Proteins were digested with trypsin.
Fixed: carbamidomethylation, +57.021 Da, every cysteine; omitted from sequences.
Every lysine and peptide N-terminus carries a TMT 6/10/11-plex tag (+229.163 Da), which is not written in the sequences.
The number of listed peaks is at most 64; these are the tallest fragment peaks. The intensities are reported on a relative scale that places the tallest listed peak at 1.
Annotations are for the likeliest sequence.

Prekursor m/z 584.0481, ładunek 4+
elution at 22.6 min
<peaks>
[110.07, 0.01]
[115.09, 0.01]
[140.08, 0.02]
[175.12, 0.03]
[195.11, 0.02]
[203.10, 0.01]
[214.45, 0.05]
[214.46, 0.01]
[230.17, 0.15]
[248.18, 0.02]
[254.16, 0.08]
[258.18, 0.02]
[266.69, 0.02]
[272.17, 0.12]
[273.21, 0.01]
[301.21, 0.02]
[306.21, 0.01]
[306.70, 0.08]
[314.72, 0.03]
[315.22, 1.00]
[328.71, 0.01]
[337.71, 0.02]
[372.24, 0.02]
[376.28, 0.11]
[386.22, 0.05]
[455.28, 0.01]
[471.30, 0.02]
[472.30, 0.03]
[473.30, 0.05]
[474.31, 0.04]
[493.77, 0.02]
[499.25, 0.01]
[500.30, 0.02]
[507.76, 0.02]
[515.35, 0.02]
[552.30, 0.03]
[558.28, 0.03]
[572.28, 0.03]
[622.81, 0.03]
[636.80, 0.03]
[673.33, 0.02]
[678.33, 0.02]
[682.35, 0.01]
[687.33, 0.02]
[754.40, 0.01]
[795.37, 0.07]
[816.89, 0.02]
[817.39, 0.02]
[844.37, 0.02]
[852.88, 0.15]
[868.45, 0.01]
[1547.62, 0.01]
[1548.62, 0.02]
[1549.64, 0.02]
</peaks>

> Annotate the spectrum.
376.28 is y1 +K, 266.69 is y2^2+ +R, 315.22 is y3^2+ +P, 678.33 is y15^3+, 301.21 is b1 +A, 372.24 is b2 +A, 500.30 is b3 +Q, 328.71 is b4^2+ +R, 386.22 is b5^2+ +D, 507.76 is b7^2+ +NE, 572.28 is b8^2+ +E, 636.80 is b9^2+ +E, 687.33 is b10^2+ +T, 795.37 is b12^2+ +TD, 852.88 is b13^2+ +D, 515.35 is y2-NH3, 258.18 is y2-NH3^2+, 306.70 is y3-NH3^2+, 754.40 is b5-NH3, 868.45 is b6-NH3, 499.25 is b7-NH3^2+, 844.37 is b13-NH3^2+, 273.21 is a1, 472.30 is a3, 203.10 is int. TT, 254.16 is int. PR, 230.17 is tag ion

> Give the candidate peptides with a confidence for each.
* AAQRDNEEETTDDPRK, probability 99%

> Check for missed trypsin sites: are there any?
2 (after R4 and R15).

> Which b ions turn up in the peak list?
b1, b2, b3, b4, b5, b7, b8, b9, b10, b12 and b13.

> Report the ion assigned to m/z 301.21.
The peak at m/z 301.21 comes from b1, that is, the first residue (A), charge 1+.

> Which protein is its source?
Cell division cycle 5-like protein (CDC5L, Q99459), residues 107 to 122.